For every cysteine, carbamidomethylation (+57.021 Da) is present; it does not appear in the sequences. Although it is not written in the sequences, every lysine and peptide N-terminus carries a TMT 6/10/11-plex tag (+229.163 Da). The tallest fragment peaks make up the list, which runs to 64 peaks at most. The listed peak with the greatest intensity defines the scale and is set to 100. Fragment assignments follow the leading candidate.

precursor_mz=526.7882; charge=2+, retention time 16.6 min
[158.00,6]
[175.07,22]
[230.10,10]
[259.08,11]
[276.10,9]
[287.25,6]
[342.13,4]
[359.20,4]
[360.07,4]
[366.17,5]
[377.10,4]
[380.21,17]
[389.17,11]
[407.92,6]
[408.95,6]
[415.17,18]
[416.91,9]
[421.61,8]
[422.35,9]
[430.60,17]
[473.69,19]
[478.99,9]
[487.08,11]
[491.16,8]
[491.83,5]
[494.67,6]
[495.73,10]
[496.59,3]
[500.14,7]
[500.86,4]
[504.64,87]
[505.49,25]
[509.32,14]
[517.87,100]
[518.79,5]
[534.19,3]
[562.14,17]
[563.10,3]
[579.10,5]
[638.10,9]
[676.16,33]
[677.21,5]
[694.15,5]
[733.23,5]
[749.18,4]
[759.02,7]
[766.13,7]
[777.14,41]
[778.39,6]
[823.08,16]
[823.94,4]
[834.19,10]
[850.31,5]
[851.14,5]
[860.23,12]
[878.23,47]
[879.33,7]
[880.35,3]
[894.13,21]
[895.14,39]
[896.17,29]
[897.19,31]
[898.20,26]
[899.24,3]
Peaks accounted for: y1-NH3 158.00 | y1 175.07 | a1 259.08 | y2 276.10 | y3 377.10 | b2 415.17 | y4 491.16 | parent-H2O^2+ 517.87 | a3 534.19 | b3 562.14 | b3 isotope 563.10 | y5 638.10 | b4 676.16 | b4 isotope 677.21 | y6 766.13 | b5 777.14 | a6 850.31 | b6-H2O 860.23 | b6 878.23 | b6 isotope 879.33
Call: GQFNTTR
Confidence: very high
Other contenders: none in contention
Modifications: only the fixed ones
Formula: C42[13C]4H74N13[15N]O14
Monoisotopic mass: 1051.5613 Da
Precursor mass error: +0.5 ppm
Backbone bonds with an ion: 6 of 6
From protein: Oxysterol-binding protein-related protein 6 (Osbpl6, Q8BXR9)
Organism: Mus musculus

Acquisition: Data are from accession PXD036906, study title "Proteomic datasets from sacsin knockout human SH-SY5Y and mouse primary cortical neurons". The sample derives from Mus musculus. Digest: trypsin. These are CID spectra. The fragment scans are low resolution (about ±0.5 m/z).